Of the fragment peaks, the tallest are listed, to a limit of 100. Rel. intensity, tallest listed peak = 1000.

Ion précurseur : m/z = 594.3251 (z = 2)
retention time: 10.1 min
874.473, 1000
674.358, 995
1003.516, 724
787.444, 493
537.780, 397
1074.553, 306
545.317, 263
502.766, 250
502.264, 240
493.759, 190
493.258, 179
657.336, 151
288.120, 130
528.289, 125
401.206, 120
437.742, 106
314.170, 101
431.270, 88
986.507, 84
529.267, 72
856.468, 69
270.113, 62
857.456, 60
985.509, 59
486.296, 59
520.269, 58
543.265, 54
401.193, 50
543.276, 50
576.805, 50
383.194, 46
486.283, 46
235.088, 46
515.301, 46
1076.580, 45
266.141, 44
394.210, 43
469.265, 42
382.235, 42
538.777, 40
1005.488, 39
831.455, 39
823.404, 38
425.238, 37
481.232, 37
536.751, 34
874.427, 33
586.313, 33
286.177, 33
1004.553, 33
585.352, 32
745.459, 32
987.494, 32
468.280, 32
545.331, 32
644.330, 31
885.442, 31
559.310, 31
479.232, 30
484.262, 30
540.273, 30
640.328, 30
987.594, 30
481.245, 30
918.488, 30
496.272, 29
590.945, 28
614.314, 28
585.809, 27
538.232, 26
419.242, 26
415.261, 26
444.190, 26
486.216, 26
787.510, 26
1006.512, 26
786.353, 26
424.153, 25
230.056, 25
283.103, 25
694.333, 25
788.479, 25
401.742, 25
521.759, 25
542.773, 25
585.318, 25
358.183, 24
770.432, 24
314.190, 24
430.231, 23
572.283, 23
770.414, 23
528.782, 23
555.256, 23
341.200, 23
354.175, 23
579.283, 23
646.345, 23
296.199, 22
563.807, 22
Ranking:
1. LAESLENQKR, probability 80%
2. LAESIENQKR, probability 15%
Interpreted peaks for the leading candidate:
  286.177 a3
  288.120 int AES
  314.170 b3
  383.194 b4-H2O
  401.206 b4
  431.270 y3
  437.742 y7 2+
  493.258 y8-H2O 2+
  493.759 y8-H2O 2+ isotope
  496.272 b5-H2O
  502.264 y8 2+
  502.766 y8 2+ isotope
  528.289 y4-NH3
  528.782 y9-H2O 2+
  529.267 y9-NH3 2+
  537.780 y9 2+
  545.317 y4
  585.318 prec-H2O 2+
  585.809 prec-NH3 2+
  586.313 prec-NH3 2+ isotope
  657.336 y5-NH3
  674.358 y5
  770.414 y6-NH3
  787.444 y6
  856.468 y7-H2O
  857.456 y7-NH3
  874.473 y7
  885.442 b8
  985.509 y8-H2O
  1003.516 y8
  1074.553 y9

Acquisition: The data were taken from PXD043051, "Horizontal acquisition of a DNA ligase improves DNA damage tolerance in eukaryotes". The sample was sourced from Adineta vaga. Conditions of this sample: material: whole animal soluble protein extract. Digestion was done with trypsin. Which instrument? timsTOF Pro.